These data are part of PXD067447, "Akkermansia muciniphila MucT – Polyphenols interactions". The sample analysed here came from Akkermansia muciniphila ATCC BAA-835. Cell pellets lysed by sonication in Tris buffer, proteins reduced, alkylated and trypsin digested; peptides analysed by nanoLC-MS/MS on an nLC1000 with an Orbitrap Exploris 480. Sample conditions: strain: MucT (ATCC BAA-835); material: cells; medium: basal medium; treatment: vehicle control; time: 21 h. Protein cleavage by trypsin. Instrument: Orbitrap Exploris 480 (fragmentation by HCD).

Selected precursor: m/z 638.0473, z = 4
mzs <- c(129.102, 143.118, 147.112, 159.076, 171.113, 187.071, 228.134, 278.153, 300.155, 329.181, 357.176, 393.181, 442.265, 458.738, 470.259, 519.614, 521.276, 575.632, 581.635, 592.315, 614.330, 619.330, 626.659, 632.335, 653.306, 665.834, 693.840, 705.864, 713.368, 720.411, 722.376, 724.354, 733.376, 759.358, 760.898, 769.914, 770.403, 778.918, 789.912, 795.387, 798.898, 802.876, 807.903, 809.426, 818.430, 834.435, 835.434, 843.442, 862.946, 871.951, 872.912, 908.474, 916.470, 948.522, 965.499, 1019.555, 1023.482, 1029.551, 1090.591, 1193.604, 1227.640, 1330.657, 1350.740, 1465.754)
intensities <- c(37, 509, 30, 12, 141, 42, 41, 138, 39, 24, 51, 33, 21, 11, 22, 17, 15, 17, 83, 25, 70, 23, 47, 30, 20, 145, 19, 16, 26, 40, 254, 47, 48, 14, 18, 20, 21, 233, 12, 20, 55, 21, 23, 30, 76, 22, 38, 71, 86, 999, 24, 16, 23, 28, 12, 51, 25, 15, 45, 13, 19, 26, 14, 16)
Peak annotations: 693.840 is y11^2 | 759.358 is b6 | 802.876 is y13^2
Ranked matches: {"EKKDEEWSMGDMWHTLTNRR": 0.60, "something unlisted": 0.40}
Probable co-eluting peptide: GIGEILCHAAIDKAKDMK (3+), giving 147.112 is y1 | 171.113 is b2 | 228.134 is b3 | 278.153 is y2 | 357.176 is b4 | 393.181 is y3 | 470.259 is b5 | 521.276 is y4 | 592.315 is y5 | 720.411 is y6 | 835.434 is y7 | 948.522 is y8 | 1019.555 is y9 | 1090.591 is y10 | 1193.604 is b12 | 1330.657 is y12